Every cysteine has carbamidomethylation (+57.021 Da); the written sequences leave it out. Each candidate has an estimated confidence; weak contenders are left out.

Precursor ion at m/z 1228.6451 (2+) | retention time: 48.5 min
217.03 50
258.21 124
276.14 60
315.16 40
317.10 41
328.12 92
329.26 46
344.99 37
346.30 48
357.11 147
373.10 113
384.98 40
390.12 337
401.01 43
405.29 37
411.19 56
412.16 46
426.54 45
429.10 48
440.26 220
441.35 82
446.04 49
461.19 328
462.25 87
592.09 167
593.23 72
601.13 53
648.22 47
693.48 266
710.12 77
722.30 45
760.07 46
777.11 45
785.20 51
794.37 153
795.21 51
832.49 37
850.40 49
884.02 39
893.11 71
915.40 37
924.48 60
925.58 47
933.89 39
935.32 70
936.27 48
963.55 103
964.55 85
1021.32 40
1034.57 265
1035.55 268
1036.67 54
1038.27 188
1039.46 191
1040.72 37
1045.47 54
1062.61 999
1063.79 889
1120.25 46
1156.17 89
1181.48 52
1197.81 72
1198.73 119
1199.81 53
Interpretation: IGIRPGQQIVPVCPFTTMANEK (firm)
Modifications: only the fixed ones
Molecular formula: C108H178N30O31S2
Explained intensity: 51%
Cleavages seen: 12 of 21
Source protein: Putative aminopeptidase YtoP (ytoP, O34924)
Position in protein: 151-172
Measured neutral mass: 2455.276 Da
Peak labels:
m/z 258.21: y2-H2O
m/z 276.14: y2
m/z 373.10: y3-NH3
m/z 390.12: y3
m/z 440.26: b4
m/z 441.35: b4 13C
m/z 461.19: y4
m/z 462.25: y4 13C
m/z 592.09: y5
m/z 593.23: y5 13C
m/z 693.48: y6
m/z 722.30: b7
m/z 794.37: y7
m/z 795.21: y7 13C
m/z 832.49: b8-H2O
m/z 850.40: b8
m/z 963.55: b9
m/z 1034.57: a10
m/z 1038.27: y9
m/z 1062.61: b10
m/z 1181.48: y10-NH3

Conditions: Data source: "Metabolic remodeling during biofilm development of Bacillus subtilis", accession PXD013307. The sample was taken from Bacillus subtilis subsp. subtilis NCIB 3610 = ATCC 6051 = DSM 10. Experimental condition: strain: NCIB 3610; material: pellicle biofilm cells; time: 32 h. Digest: trypsin. Precursors were fragmented using HCD. Expect fragment mass errors of up to 0.5 m/z.